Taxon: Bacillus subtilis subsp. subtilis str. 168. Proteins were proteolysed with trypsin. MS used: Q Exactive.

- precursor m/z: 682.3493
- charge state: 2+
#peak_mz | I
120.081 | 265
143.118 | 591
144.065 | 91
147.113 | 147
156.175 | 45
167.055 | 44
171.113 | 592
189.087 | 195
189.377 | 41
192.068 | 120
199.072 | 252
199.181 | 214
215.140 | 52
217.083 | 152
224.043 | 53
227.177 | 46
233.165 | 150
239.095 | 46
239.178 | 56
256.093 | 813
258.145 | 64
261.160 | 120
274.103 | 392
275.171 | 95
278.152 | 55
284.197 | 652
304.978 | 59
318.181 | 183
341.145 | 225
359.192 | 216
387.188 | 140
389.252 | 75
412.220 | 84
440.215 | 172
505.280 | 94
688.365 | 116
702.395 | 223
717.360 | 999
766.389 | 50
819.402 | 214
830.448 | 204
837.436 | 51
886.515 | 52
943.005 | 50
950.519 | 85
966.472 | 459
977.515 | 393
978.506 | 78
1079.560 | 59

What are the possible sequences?
DTGIFIPDQVMK [0.99]

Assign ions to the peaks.
y1 = 147.113; y2 = 278.152; y4 = 505.280; y6 = 717.360; y7 = 830.448; y8 = 977.515; b2 = 217.083; b3 = 274.103; b4 = 387.188; b2-H2O = 199.072; b3-H2O = 256.093; a2 = 189.087; a4 = 359.192; int GI-CO = 143.118; int GI = 171.113; int IF-CO = 233.165; int IF = 261.160; int GIF = 318.181; int PDQ = 341.145; int PDQV = 440.215; Imm-F = 120.081

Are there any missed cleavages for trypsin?
There are none.

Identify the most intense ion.
The m/z 717.360 peak is y6, meaning the last 6 residues (PDQVMK), charge 1+.

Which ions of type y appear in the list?
y1, y2, y4, y6, y7 and y8.